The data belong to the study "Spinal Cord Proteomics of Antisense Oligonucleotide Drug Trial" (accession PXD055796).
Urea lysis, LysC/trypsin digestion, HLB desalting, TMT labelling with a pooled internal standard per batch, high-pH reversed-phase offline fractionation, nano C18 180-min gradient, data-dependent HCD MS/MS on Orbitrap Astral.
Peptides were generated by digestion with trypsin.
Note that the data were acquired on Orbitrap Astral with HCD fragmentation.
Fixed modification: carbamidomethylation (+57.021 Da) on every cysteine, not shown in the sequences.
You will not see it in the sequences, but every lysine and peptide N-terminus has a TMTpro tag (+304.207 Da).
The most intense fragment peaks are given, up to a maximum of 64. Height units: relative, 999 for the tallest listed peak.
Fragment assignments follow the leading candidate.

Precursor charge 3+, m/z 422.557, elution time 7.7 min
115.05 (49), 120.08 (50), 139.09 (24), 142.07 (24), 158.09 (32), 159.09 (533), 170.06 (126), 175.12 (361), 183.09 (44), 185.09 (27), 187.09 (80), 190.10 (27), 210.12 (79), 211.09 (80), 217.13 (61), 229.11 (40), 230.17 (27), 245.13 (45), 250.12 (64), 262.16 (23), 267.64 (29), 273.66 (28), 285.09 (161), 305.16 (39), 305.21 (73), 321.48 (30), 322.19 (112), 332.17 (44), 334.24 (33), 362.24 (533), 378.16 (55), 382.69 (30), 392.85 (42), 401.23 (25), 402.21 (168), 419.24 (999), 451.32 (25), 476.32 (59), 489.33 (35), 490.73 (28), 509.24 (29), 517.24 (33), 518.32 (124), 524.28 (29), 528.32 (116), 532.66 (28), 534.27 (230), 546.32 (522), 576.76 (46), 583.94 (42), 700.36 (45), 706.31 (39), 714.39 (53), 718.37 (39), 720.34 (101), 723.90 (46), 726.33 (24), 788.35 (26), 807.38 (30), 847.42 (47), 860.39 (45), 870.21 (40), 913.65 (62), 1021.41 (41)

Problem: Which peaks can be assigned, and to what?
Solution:
mz,ion
120.08,imm(F)
158.09,y(1)-NH3
159.09,imm(W)
175.12,y(1)
185.09,internal PS
210.12,y(3)++
267.64,y(4)++
305.16,y(2)-NH3
305.21,intact tag
322.19,y(2)
334.24,a(1)
362.24,b(1)
401.23,y(3)-H2O
402.21,y(3)-NH3
419.24,y(3)
517.24,y(4)-NH3
518.32,a(3)
528.32,b(3)-H2O
534.27,y(4)
546.32,b(3)
714.39,b(4)-H2O
720.34,y(5)
807.38,y(6)
847.42,b(5)

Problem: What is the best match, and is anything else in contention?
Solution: GPSWDPFR, probability 99%